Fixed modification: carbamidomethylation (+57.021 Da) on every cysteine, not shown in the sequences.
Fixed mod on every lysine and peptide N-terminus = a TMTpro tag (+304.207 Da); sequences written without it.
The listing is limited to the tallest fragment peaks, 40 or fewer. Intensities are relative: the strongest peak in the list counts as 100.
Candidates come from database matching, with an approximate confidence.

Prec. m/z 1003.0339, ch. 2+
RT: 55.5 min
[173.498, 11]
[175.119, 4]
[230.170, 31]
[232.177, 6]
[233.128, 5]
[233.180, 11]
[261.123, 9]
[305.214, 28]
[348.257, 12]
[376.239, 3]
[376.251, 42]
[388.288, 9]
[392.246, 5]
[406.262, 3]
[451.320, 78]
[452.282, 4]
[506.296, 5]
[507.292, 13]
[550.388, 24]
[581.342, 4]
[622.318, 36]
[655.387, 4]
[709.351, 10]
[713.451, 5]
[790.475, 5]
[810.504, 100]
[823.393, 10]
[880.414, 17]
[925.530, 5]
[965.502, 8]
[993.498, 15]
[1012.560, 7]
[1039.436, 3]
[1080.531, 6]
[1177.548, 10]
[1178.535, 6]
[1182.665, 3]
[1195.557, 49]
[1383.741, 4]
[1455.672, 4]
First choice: AMDSNGLSDPYVK
Estimated probability: 0.99
Modified residues: only the fixed ones
Chemical formula: C75[13C]14H143N17[15N]4O28S
Mass error: +2.5 ppm
Explained intensity: 82%
Bond coverage: 12 of 12
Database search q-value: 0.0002
Residues whose order the peaks leave open: none
Fragment matches: 810.504 = y4, 451.320 = y1, 1195.557 = b9, 376.251 = b1, 622.318 = b3, 305.214 = whole tag, 550.388 = y2, 880.414 = b6, 993.498 = b7, 507.292 = b2, 348.257 = a1, 1177.548 = b9-H2O, 709.351 = b4, 823.393 = b5, 261.123 = internal-PY, 965.502 = a7, 1012.560 = y6, 1178.535 = b9-NH3, 1080.531 = b8, 925.530 = y5, 713.451 = y3, 233.128 = internal-PY-CO, 1455.672 = b11, 1383.741 = y10, 1182.665 = y8

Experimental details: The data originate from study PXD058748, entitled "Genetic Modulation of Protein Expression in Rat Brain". This sample is of Rattus norvegicus origin. The peptides come from proteins digested with trypsin. Instrument used: Orbitrap Fusion. Fragmentation used: HCD.